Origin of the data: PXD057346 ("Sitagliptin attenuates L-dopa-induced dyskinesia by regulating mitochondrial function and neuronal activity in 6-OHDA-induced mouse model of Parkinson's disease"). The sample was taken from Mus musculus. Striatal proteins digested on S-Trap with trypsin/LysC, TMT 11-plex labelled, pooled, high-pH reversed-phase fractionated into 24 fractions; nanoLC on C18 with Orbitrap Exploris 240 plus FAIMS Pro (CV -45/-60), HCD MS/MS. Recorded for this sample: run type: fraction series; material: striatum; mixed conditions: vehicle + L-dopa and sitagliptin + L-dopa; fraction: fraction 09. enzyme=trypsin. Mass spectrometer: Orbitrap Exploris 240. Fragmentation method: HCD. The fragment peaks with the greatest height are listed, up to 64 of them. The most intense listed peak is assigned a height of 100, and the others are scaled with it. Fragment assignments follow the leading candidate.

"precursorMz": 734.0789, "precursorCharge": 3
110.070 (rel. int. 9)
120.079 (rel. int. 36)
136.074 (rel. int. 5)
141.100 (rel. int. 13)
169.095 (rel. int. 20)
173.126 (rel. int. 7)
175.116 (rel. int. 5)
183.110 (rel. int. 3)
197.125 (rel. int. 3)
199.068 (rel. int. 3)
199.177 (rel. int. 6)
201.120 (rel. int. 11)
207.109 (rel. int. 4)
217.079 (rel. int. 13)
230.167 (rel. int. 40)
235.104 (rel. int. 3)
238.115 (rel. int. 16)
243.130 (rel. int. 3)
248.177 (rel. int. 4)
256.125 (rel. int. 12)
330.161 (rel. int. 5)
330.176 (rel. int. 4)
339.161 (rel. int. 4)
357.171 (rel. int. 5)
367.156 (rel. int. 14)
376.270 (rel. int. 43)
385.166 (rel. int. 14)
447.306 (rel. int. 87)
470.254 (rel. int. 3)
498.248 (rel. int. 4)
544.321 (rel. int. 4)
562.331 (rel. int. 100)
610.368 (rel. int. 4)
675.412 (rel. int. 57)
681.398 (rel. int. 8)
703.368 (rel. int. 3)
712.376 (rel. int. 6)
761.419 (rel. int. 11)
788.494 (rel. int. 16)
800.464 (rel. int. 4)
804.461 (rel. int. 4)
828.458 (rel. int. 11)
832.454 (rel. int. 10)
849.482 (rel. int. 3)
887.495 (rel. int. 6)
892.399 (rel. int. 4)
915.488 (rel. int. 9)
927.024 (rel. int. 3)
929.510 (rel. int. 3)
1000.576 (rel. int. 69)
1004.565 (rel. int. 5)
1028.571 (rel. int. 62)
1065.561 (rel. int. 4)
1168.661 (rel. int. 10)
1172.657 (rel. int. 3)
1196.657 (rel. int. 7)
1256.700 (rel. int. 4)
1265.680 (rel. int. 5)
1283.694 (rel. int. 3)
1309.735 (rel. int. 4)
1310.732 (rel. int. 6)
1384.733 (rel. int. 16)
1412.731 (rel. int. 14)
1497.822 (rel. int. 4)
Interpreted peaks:
- y1 +K[+229.1629], 376.270
- y2 +A, 447.306
- y3 +D, 562.331
- y4 +L, 675.412
- y5 +L, 788.494
- y7 +SE, 1004.565
- y9 +PA, 1172.657
- y16++, 927.024
- b2 +LS, 201.120
- b7, 761.419
- b8 +A, 832.454
- b9 +P, 929.510
- b10 +V, 1028.571
- b12 +PA, 1196.657
- b13 +S, 1283.694
- b14 +E, 1412.731
- y3-H2O, 544.321
- b2-H2O, 183.110
- b3-H2O, 330.176
- b13-H2O, 1265.680
- a2, 173.126
- a8, 804.461
- a10, 1000.576
- a12, 1168.661
- a14, 1384.733
- internal AP-CO, 141.100
- internal AP, 169.095
- internal PV, 197.125
- internal SE-H2O, 199.068
- internal SF-CO, 207.109
- internal SE, 217.079
- internal SF, 235.104
- internal PAS-H2O, 238.115
- internal EL, 243.130
- internal PAS, 256.125
- internal SEL, 330.161
- internal PASE, 385.166
- internal PASEL, 498.248
- imm F, 120.079
- tag ion, 230.167
Ranking:
1) LSFSGLRAPVPASELLDAK[+229.1629], probability 99%
Mods: a TMT 6/10/11-plex tag on K19
Formula: C97[13C]4H167N24[15N]O29
Precursor error: -14.4 ppm
Share of listed intensity explained: 84%
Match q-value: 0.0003
Protein's organism: Mus musculus
Measured neutral mass: 2199.215 Da